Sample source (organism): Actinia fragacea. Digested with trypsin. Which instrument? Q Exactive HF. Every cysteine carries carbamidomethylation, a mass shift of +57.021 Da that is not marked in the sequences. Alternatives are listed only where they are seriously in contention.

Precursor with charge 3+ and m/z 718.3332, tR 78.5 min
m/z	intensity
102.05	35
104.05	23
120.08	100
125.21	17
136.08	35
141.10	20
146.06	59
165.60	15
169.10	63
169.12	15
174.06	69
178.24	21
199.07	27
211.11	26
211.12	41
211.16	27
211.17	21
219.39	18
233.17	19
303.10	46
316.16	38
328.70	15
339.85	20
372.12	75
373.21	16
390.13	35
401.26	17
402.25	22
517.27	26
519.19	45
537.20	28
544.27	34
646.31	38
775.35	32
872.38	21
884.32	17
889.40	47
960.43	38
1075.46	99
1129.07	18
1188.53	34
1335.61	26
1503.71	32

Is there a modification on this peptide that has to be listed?
The answer is yes: acetylation on the N-terminus.

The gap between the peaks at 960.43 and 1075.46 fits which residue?
Here the gap is 115.03, a match for aspartate (D) with its residue mass of 115.03.

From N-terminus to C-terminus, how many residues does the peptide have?
Length: 18 residues.

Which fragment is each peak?
402.25 y3+
517.27 y4+
646.31 y5+
775.35 y6+
889.40 y7+
960.43 y8+
1075.46 y9+
1188.53 y10+
1335.61 y11+
1503.71 y13+
174.06 b1+
303.10 b2+
390.13 b3+
537.20 b4+
872.38 y7-NH3+
372.12 b3-H2O+
519.19 b4-H2O+
146.06 a1+
141.10 int PA-CO
169.10 int PA
316.16 int PAF
544.27 int PAFID
102.05 immonium E
104.05 immonium M
120.08 immonium F

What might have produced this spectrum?
1) [Acetyl]-MESFLPAFIDANEEDQVR, probability 99%

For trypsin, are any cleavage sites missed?
No, none.

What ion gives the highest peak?
m/z 120.08 corresponds to immonium F, i.e. the immonium ion of phenylalanine.

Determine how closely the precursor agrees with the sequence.
Theoretical m/z = 718.3334, thus error = -0.2 ppm.